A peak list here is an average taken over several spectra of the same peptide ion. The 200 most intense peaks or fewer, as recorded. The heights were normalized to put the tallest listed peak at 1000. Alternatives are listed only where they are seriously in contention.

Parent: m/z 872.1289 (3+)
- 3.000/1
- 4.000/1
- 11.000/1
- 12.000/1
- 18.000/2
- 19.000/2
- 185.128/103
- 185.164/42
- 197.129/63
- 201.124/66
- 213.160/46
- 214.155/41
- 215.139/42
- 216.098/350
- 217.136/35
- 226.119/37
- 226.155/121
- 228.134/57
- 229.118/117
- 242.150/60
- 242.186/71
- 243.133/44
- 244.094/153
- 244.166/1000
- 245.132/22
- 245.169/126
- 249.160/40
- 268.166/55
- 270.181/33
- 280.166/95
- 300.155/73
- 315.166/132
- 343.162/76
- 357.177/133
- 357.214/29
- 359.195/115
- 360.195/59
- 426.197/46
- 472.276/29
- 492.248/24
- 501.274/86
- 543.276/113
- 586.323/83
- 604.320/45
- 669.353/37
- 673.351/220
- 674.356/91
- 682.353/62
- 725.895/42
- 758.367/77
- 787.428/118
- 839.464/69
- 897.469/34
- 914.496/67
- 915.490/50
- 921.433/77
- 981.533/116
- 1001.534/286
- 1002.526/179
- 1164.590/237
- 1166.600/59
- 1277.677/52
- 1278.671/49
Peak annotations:
* 185.13 = AL internal
* 197.13 = TL-H2O internal
* 201.12 = LS internal
* 214.16 = QL-CO internal
* 215.14 = TL internal
* 216.10 = SQ internal
* 226.16 = y2-H2O
* 228.13 = y4-NH3++
* 229.12 = LD internal
* 242.15 = QL internal
* 242.19 = LK internal
* 244.09 = DQ internal
* 244.17 = y2
* 245.17 = y2 isotope
* 300.16 = ALD internal
* 315.17 = LSN internal
* 343.16 = NLD internal
* 357.18 = LDQ internal
* 359.20 = y3
* 360.20 = y3 isotope
* 472.28 = y4
* 492.25 = QLYS internal
* 501.27 = y9++
* 586.32 = y5
* 669.35 = b13++
* 673.35 = y6
* 674.36 = y6 isotope
* 725.90 = b14++
* 839.46 = b8
* 897.47 = y8-NH3
* 914.50 = y8
* 915.49 = y8 isotope
* 981.53 = b10
* 1001.53 = y9
* 1002.53 = y9 isotope
* 1164.59 = y10
* 1277.68 = y11
* 1278.67 = y11 isotope
Sequence: (me)-ATLKPEGQAALDQLYSQLSNLDPK - very likely
Monoisotopic mass: 2613.3650 Da; Protein's organism: Escherichia coli; Order not fixed by the main ion series: A1-Q8, L11-Q13, Q17-L18, P23-K24

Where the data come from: In terms of species, the sample is from Escherichia coli. The experiment used HCD for fragmentation.